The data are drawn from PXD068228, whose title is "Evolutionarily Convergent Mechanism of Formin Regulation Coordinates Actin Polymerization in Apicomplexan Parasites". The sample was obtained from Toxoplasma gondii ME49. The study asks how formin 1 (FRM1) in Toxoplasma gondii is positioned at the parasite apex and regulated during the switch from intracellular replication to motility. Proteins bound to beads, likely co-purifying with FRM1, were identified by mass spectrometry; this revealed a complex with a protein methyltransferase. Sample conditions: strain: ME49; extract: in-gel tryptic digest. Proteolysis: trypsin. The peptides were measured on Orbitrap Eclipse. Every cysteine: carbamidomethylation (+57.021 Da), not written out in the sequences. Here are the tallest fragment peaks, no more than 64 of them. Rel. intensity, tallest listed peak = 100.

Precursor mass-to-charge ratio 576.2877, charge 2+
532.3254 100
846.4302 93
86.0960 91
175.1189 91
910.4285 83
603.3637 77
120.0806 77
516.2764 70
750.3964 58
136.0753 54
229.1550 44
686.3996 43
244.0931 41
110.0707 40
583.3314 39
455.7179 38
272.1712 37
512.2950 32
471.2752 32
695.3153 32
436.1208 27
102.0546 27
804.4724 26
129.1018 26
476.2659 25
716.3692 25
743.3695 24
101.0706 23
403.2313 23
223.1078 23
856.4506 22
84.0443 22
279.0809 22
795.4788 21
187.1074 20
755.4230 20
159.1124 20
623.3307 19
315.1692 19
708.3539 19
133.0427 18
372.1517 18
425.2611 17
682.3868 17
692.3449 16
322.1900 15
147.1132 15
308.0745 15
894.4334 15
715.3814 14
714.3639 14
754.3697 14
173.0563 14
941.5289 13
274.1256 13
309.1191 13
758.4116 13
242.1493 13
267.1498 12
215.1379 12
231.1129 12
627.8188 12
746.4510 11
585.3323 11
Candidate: GAICM[Oxidation]APLFR
P(correct): 99%
PTMs: oxidation on M5; Formula: C50H82N14O13S2; Backbone bonds with an ion: 6 of 9; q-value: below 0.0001; Source protein: Phospholipase (TGME49_306330, S8EYN1); Location: 207-216; Taxon: Toxoplasma gondii; Measured neutral mass: 1150.561 Da
Fragment matches: 175.1189 (y1+) | 322.1900 (y2+) | 532.3254 (y4+) | 603.3637 (y5+) | 750.3964 (y6+) | 910.4285 (y7+) | 455.7179 (y7++) | 242.1493 (b3+) | 686.3996 (y6-CH4SO+) | 846.4302 (y7-CH4SO+) | 101.0706 (a2+) | 86.0960 (immonium L/I) | 120.0806 (immonium F) | 133.0427 (immonium C(cam))